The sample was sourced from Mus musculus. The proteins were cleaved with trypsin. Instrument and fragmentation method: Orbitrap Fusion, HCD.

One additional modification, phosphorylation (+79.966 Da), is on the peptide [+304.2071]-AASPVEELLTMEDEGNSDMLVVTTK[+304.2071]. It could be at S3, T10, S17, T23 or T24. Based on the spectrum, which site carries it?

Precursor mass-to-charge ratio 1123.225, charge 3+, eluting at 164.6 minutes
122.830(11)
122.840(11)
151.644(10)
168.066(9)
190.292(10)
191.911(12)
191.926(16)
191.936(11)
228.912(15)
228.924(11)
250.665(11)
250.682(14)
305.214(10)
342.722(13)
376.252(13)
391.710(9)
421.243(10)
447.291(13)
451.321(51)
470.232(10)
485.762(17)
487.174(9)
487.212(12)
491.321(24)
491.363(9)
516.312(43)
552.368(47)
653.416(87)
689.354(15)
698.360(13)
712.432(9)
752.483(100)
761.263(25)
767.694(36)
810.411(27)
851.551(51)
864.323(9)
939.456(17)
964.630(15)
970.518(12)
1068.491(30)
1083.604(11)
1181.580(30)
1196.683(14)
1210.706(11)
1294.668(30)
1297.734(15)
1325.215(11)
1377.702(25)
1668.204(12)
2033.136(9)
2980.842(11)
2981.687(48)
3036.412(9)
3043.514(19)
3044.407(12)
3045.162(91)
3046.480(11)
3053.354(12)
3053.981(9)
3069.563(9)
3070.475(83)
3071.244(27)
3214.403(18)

It sits on S3: [+304.2071]-AAS[+79.9663]PVEELLTMEDEGNSDMLVVTTK[+304.2071]. The evidence from b5 at 810.411, b6 at 939.456 and b9 at 1294.668 fits S3 and not T10. Take b5 at 810.411, b6 at 939.456 and b9 at 1294.668: this evidence fits S3 and not S17. Agreement with y3 at 653.416, y4 at 752.483 and y5 at 851.551 is found for S3 but not for T23.

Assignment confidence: confident
Peak assignments: y1 (451.321); y2 (552.368); y3 (653.416); y4 (752.483); y5 (851.551); y6 (964.630); y8 (1210.706); y9 (1297.734); y22^2+ (1377.702); b1 (376.252); b2 (447.291); b5 (810.411); b6 (939.456); b7 (1068.491); b8 (1181.580); b9 (1294.668); b3-H3PO4 (516.312); b5-H3PO4 (712.432); b7-H3PO4 (970.518); b8-H3PO4 (1083.604); b9-H3PO4 (1196.683); tag ion (305.214)